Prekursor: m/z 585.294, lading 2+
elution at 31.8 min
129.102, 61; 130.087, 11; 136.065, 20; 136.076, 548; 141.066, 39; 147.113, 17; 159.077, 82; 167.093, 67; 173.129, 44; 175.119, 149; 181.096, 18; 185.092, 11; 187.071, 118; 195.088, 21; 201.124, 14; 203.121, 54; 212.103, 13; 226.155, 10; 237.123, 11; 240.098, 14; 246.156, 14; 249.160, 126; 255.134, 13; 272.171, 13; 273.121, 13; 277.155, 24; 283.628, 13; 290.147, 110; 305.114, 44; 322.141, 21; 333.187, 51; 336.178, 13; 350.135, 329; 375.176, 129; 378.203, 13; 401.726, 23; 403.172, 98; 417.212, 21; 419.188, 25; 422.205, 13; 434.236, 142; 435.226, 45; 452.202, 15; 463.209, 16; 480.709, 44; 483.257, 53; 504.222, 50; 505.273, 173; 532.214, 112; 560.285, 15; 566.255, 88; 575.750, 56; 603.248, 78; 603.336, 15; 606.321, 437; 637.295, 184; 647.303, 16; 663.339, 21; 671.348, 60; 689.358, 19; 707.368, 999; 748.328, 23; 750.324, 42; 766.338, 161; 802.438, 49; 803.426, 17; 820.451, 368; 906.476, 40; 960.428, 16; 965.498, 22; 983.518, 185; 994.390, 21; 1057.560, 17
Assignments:
- y1+, 175.12
- y3+, 333.19
- y4+, 434.24
- y5+, 505.27
- y6+, 606.32
- y7+, 707.37
- y8+, 820.45
- y9+, 983.52
- b2+, 187.07
- b3+, 350.14
- y4-NH3+, 417.21
- y7-H2O+, 689.36
- y8-H2O+, 802.44
- y8-NH3+, 803.43
- y8-H2O++, 401.73
- y9-H2O+, 965.50
- y9-H2O++, 483.26
- b6-H2O+, 647.30
- a2+, 159.08
- a3+, 322.14
- int YL-CO, 249.16
- int YL, 277.16
- int YLT, 378.20
- imm Y, 136.08
Proposed peptide: GEYLTTATGTR - almost certain, 99%
Calculated mass: 1168.5724 Da
Matched intensity: 66%
Backbone bonds with an ion: 8 of 10
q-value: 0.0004

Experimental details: Protease: trypsin. Fragmentation by HCD; spectra measured on Q Exactive.